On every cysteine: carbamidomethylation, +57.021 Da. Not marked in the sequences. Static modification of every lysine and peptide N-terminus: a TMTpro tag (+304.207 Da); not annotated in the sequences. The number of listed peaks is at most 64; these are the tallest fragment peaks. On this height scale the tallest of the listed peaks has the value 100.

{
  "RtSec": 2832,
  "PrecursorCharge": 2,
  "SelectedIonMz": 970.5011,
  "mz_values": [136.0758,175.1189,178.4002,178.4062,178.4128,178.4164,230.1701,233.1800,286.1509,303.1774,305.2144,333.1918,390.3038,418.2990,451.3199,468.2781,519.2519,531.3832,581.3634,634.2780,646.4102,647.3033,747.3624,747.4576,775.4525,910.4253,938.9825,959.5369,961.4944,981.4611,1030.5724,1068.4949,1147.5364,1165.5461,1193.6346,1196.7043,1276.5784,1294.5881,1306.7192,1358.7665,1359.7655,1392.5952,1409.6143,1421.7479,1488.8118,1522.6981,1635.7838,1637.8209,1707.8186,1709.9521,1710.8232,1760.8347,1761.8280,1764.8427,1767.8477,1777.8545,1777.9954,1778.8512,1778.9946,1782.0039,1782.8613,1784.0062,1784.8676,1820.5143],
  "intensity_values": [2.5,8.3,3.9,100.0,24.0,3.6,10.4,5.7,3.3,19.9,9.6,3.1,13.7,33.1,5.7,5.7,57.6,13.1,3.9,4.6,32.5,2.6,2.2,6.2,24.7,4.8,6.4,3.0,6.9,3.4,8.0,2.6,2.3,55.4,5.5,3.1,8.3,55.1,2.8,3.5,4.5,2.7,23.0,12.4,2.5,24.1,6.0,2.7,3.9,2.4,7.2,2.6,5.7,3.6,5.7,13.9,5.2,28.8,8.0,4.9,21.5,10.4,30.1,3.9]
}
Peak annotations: Imm-Y 136.0758; y1 175.1189; y2-NH3 286.1509; y2 303.1774; whole tag 305.2144; a1 390.3038; b1 418.2990; y4 519.2519; b2 531.3832; y5 634.2780; b3 646.4102; internal-PSAYLD 647.3033; y6 747.3624; a4 747.4576; b4 775.4525; y7 910.4253; b6 959.5369; prec-H2O++ 961.4944; y8 981.4611; b7 1030.5724; y9 1068.4949; y10-H2O 1147.5364; y10 1165.5461; b8 1193.6346; y11-H2O 1276.5784; y11 1294.5881; b9 1306.7192; y12-NH3 1392.5952; y12 1409.6143; b10 1421.7479; y13 1522.6981; b12 1637.8209
Proposed peptide: LIDEPSAYLDSEQR (99%)
Monoisotopic mass: 1938.9859 Da
Bond coverage: 12 of 13
Protein: ATP-binding cassette sub-family E member 1 (ABCE1, P61221)
Protein's organism: Homo sapiens
Cleavage: one end was not made by the enzyme
Stretches of unproven order: S11-E12

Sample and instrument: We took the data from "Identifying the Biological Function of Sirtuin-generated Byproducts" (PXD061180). Sample organism: Homo sapiens. Sample details: strain: HCT116; material: cell lysate; extract: soluble fraction after 48-58 °C heat gradient; multiplexed treatments: water control, O-acetyl-ADP-ribose, ADP-ribose, nicotinamide, NAD, AMP (1 mM each). The enzyme used for digestion was trypsin. Fragmentation was carried out by HCD, with Orbitrap Fusion Lumos as the instrument.